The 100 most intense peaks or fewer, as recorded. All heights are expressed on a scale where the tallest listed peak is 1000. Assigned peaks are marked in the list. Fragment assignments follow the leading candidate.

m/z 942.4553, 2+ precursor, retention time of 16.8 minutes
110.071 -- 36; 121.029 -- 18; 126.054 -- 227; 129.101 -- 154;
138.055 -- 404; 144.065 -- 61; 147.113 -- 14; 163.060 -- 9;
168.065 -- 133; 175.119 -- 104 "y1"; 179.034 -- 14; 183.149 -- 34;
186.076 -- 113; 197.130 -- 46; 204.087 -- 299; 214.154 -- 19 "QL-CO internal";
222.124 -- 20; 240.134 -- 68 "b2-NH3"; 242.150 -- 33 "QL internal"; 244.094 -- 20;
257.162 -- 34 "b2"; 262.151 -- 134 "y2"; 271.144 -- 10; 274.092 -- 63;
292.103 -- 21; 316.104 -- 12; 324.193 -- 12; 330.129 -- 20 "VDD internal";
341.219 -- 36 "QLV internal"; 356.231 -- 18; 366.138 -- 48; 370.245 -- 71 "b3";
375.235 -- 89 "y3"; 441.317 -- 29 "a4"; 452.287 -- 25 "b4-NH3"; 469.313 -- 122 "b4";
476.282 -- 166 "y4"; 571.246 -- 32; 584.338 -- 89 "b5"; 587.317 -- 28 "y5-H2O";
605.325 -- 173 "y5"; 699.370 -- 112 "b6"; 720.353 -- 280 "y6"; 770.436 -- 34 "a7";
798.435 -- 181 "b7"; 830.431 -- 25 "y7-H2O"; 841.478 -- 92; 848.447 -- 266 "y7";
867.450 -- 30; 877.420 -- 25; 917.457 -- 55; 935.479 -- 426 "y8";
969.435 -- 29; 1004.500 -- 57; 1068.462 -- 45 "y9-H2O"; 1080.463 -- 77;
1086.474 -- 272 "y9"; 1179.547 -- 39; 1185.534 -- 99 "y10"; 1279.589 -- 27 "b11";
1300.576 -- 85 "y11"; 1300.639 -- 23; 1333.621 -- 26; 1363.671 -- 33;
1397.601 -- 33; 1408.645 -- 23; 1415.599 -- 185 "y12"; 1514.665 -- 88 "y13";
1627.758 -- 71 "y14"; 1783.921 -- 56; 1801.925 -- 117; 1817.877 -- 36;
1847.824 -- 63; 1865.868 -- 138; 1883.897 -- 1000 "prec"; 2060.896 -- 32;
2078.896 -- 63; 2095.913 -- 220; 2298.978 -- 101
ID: KQLVDDVC[Trioxidation]SKDETLSR
Confidence: high
Chemical formula: C75H130N22O32S; Precursor error: +1.0 ppm; Bonds covered: 14 of 15; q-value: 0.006; Measured neutral mass: 1882.896 Da; Residues whose order the peaks leave open: K1-Q2

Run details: Species of origin: Acipenser baerii. Proteomic characterisation of seminal plasma from mature male Siberian sturgeon after hormone-induced spermiation, combining gel-free LC-MS/MS with 2DE and blue native/SDS-PAGE. There are no experimental groups; six males were sampled and each sample was acquired over several MS1 scan ranges. Protease used: trypsin. Analysis was carried out on Orbitrap Exploris 480.